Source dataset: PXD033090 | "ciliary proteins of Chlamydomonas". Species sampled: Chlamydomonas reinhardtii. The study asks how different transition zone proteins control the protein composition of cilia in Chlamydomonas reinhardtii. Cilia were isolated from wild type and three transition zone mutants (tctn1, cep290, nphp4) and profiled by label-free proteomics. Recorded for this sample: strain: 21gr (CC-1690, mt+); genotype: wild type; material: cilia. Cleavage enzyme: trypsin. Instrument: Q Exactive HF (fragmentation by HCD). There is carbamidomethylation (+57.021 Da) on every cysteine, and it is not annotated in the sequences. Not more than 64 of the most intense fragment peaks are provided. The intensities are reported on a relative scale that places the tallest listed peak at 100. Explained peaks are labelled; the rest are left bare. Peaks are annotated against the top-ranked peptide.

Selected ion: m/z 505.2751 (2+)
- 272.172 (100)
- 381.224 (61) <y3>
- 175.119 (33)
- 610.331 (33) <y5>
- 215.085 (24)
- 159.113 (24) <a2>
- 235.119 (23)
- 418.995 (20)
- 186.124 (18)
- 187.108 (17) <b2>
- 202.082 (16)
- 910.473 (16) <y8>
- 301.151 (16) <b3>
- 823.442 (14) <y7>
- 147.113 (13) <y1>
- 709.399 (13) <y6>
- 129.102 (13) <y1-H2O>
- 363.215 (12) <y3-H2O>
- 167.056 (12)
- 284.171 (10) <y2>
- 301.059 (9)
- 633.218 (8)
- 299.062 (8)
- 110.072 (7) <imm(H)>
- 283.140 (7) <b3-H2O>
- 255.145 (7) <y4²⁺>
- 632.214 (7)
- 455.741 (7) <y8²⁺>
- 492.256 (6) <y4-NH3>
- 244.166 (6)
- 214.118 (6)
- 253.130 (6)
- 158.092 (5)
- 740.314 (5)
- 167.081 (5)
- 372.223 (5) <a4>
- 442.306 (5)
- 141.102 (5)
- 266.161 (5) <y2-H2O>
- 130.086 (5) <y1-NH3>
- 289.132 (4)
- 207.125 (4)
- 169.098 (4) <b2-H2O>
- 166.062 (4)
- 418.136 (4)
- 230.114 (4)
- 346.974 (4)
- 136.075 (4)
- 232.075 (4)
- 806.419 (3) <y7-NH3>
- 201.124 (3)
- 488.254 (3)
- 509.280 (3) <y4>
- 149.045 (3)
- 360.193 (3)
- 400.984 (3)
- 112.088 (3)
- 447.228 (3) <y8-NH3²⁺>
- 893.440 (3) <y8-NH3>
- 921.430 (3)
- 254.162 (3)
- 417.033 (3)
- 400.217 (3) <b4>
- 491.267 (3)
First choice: VSNVTQPHK
Assignment confidence: confident, 99%
Modified residues: none
Monoisotopic mass: 1008.5352 Da
Mass error: +0.4 ppm
Intensity explained: 45%
Bond coverage: 8 of 8
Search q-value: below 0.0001
Protein: Uncharacterized protein (CHLRE_02g091900v5, A0A2K3E1D8)
Protein positions: 928-936
Neutral mass: 1008.536 Da
Stretches of unproven order: none